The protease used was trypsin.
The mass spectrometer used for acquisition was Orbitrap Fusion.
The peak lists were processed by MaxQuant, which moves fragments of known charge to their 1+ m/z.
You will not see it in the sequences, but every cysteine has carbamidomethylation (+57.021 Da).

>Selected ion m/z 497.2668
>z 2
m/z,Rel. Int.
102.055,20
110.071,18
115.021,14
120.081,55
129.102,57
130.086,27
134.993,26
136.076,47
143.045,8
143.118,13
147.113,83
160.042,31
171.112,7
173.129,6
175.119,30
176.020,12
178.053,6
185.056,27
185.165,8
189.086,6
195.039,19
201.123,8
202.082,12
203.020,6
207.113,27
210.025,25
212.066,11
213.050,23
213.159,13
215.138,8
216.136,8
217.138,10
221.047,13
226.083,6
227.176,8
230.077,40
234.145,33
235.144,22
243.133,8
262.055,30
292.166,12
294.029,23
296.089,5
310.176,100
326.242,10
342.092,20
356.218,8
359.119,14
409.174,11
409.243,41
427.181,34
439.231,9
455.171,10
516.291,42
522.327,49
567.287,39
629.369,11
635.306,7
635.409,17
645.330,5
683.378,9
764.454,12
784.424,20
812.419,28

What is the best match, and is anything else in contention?
DNELLVYK
ID confidence: very high
Other contenders: none in contention

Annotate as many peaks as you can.
ion	m/z
immonium E	102.055
y(1)-H2O	129.102
y(1)-NH3	130.086
immonium Y	136.076
y(1)	147.113
a(2)	202.082
b(2)-H2O	212.066
b(2)-NH3	213.050
b(2)	230.077
y(2)-H2O	292.166
y(2)	310.176
internal-LLV	326.242
b(3)-NH3	342.092
internal-ELL	356.218
b(3)	359.119
y(3)	409.243
b(4)-NH3	455.171
y(4)	522.327
y(5)	635.409
y(6)	764.454